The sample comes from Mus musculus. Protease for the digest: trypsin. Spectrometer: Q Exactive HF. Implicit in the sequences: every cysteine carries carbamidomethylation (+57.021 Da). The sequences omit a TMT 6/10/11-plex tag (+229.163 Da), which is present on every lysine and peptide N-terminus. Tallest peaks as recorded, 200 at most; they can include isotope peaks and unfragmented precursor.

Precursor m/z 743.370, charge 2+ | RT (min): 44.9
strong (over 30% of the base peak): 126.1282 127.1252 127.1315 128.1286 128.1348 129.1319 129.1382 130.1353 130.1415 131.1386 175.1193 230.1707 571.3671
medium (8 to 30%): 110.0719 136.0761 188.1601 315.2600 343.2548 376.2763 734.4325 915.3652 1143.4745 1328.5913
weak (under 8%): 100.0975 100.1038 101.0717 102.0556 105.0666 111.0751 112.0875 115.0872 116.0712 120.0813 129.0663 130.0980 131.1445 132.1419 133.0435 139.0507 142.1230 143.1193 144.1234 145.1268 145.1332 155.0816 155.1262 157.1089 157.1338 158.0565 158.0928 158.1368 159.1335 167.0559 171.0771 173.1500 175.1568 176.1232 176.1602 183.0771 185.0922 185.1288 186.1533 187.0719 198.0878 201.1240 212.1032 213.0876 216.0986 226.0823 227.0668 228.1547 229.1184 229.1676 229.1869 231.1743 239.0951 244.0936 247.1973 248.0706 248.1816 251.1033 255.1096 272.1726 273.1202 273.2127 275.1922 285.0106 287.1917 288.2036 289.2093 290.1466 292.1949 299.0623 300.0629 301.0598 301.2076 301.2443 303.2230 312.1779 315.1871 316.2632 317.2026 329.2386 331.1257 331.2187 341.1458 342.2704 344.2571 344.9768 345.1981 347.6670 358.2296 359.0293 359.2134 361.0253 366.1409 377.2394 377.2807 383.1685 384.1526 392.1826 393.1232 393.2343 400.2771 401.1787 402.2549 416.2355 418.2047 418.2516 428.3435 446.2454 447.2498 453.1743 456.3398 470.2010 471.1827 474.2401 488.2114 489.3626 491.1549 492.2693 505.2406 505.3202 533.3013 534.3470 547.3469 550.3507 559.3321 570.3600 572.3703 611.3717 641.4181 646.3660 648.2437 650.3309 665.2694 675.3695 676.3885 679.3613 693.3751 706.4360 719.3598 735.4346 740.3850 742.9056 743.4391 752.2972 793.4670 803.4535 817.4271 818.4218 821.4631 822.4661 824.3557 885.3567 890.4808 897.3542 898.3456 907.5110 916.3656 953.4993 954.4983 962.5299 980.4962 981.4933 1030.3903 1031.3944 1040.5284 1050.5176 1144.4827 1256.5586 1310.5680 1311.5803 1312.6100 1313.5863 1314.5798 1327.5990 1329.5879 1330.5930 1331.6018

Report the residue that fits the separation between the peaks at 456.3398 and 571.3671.
The gap comes to 115.0273. The residue that fits is aspartate (D), residue mass 115.0269.

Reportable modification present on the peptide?
Negative.

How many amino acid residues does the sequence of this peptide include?
Number of residues: 10.

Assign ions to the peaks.
immonium Q 101.0717, immonium R-17 112.0875, tag reporter 126.1282, tag reporter 127.1252, tag reporter 127.1315, tag reporter 128.1286, tag reporter 128.1348, tag reporter 129.1319, tag reporter 129.1382, tag reporter 130.1353, tag reporter 130.1415, tag reporter 131.1386, tag reporter 131.1445, tag reporter M+1 132.1419, immonium C(cam) 133.0435, immonium Y 136.0761, y1-18 157.1089, y1-17 158.0928, y1 175.1193, y1 M+1 176.1232, cleaved tag 230.1707, cleaved tag M+1 231.1743, y2-17 273.1202, y2 290.1466, a1 315.2600, a1 M+1 316.2632, internal SQD 331.1257, b1 343.2548, b1 M+1 344.2571, internal LDY 392.1826, y3-17 401.1787, y3 418.2047, a2 428.3435, b2 456.3398, y4-17 488.2114, internal CSQD 491.1549, y4 505.2406, b3 571.3671, b3 M+1 572.3703, y5-17 648.2437, y5 665.2694, a4 706.4360, b4 734.4325, b4 M+1 735.4346, y6 752.2972, a5 793.4670, b5-18 803.4535, b5 821.4631, b5 M+1 822.4661, y7-18 897.3542, y7-17 898.3456, y7 915.3652, y7 M+1 916.3656, a6 953.4993, a6 M+1 954.4983, b6 981.4933, y8 1030.3903, y8 M+1 1031.3944, b7-18 1050.5176, y9 1143.4745, y9 M+1 1144.4827

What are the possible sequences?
{"ILDYSCSQDR": "99%"}

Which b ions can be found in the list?
b1, b2, b3, b4, b5 and b6.

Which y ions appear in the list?
y1, y2, y3, y4, y5, y6, y7, y8 and y9.

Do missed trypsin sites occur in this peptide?
Missed sites: 0.

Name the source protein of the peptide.
Ubiquitin carboxyl-terminal hydrolase 9X (Usp9x, P70398), residues 535 to 544 (other genes whose proteins hold it: 1).